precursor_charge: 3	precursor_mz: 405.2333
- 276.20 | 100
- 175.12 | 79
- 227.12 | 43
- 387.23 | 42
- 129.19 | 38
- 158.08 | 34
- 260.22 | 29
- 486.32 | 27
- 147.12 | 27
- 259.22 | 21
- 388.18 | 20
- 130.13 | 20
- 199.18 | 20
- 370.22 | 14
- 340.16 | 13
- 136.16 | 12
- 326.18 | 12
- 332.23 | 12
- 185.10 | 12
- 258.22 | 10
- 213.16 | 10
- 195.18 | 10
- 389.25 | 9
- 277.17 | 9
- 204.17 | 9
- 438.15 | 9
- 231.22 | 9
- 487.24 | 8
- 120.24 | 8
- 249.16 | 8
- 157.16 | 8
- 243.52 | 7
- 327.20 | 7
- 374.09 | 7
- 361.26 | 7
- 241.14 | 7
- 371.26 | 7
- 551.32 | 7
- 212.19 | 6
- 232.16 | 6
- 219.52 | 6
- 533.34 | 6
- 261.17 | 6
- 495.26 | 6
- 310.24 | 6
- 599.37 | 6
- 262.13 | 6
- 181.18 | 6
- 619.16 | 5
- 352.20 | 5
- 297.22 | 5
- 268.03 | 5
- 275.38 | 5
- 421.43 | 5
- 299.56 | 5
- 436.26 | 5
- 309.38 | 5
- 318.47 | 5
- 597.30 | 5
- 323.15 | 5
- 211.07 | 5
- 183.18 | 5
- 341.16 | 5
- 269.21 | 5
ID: LPEM[+15.9949]KLPEIK
Estimated confidence: high, 99%
Modifications: oxidation on M4; Calculated mass: 1212.6788 Da; Precursor mass error: -0.6 ppm; Backbone bonds with an ion: 7 of 9; From protein: Periaxin (Prx, O55103); Taxon: Mus musculus; Neutral mass: 1212.678 Da
Marked peaks: {"y1-H2O": 129.19, "y2": 260.22, "y4": 486.32, "y1": 147.12, "b3": 340.16, "y3(2+)": 195.18, "y3": 389.25, "y5": 599.37, "b5-H2O": 597.30, "b2": 211.07, "a2": 183.18}

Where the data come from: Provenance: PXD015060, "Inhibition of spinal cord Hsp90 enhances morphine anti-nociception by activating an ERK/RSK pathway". Organism: Mus musculus. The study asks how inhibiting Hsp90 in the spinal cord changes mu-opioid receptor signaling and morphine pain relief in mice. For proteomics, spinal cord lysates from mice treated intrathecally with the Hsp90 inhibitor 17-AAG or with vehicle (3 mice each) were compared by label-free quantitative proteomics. Recorded for this sample: material: spinal cord lysate; extract: SDS-PAGE gel slice, in-gel trypsin digest. These spectra were measured on Orbitrap Fusion Lumos. The fragment scans are low resolution (about ±0.5 m/z).